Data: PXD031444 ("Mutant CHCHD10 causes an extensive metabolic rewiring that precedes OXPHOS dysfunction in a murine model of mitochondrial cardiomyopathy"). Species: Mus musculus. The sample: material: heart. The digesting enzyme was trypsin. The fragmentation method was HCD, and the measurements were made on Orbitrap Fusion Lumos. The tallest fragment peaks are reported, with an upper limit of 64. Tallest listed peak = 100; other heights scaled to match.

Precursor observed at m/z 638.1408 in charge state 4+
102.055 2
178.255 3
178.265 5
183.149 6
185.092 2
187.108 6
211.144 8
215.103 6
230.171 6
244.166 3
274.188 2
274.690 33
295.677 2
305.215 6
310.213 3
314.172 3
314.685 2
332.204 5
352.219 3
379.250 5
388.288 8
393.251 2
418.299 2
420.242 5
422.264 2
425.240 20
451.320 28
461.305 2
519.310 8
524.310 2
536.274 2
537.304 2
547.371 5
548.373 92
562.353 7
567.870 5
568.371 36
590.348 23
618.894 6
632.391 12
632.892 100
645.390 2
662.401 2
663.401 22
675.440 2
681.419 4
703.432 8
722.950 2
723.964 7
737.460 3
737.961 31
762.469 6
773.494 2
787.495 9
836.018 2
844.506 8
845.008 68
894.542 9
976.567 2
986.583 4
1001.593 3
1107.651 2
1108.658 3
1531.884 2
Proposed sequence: (+304.21)-DVAIK(+304.21)EPLVDVVDPK(+304.21), 99%
Modified residues: a TMTpro tag on the N-terminus, a TMTpro tag on K5 and a TMTpro tag on K15; Calculated monoisotopic mass: 2548.5298 Da; Precursor error: +1.7 ppm; Explained intensity: 85%; Backbone bonds with an ion: 14 of 14; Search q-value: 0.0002; Species: Mus musculus; Order not shown by the fragments: none
Peak annotations: 102.06 (immonium E); 183.15 (internal PL-CO); 187.11 (internal VD-CO); 211.14 (internal PL); 215.10 (internal VD); 274.69 (y2²⁺); 305.22 (whole tag); 310.21 (internal PLV); 314.17 (internal VDV); 332.20 (y3²⁺); 420.24 (b1); 422.26 (y5-H2O²⁺); 425.24 (internal PLVD); 451.32 (y1); 519.31 (b2); 524.31 (internal PLVDV); 548.37 (y2); 562.35 (a3); 568.37 (b5²⁺); 590.35 (b3); 632.89 (b6²⁺); 645.39 (y3-H2O); 663.40 (y3); 675.44 (a4); 681.42 (b7²⁺); 703.43 (b4); 737.96 (b8²⁺); 762.47 (y4); 787.50 (b9²⁺); 844.51 (y5-NH3); 845.01 (b10²⁺); 894.54 (b11²⁺); 976.57 (y6); 1001.59 (b13²⁺)